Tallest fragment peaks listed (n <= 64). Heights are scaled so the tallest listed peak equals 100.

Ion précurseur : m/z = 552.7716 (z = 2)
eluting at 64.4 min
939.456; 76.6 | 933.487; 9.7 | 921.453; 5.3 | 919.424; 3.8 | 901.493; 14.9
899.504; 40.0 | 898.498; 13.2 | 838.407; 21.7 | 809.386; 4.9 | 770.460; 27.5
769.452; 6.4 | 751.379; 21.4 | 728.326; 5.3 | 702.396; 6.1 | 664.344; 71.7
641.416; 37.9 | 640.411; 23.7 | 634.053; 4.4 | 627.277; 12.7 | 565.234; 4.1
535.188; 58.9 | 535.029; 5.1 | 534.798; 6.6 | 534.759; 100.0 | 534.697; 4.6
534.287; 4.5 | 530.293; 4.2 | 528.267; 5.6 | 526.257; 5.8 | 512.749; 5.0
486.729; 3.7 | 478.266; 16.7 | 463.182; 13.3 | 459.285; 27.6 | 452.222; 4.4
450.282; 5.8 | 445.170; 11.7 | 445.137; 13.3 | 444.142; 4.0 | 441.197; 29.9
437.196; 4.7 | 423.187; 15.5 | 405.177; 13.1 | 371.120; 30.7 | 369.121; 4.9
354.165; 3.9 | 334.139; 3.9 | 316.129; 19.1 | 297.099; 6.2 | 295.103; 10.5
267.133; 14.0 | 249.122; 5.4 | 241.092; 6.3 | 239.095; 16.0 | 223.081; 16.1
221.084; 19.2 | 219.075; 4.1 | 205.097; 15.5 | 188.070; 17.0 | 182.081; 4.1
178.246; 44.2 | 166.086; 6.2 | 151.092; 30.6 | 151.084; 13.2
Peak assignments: y1 +F (166.086), y2 +T (267.133), y3 +S (354.165), y4 +S (441.197), y5 +W (627.277), y6 +T (728.326), b4 (478.266), b5 +W (664.344), b6 +S (751.379), b7 +S (838.407), b8 +T (939.456), y2-H2O (249.122), y4-H2O (423.187), b8-H2O (921.453)
Assignment: KTFTWSSTF
P(correct): 99%
Modifications: none
Monoisotopic mass: 1103.5288 Da
Cleavages seen: 6 of 8
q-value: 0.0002
Neutral mass: 1103.529 Da
Order taken from the database: K1-F3

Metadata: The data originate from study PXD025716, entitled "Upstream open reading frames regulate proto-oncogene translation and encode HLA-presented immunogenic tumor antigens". Organism of origin: Homo sapiens. Sample details: material: CD34-enriched hematopoietic progenitor cells from mobilized blood; clinical group: benign (no hematological malignancy); extract: HLA class I peptides (W6/32 immunoaffinity); method: nano-LC-MS/MS, Orbitrap Fusion Lumos, CID, positive. No protease was used to prepare these peptides. Fragmentation was carried out by CID.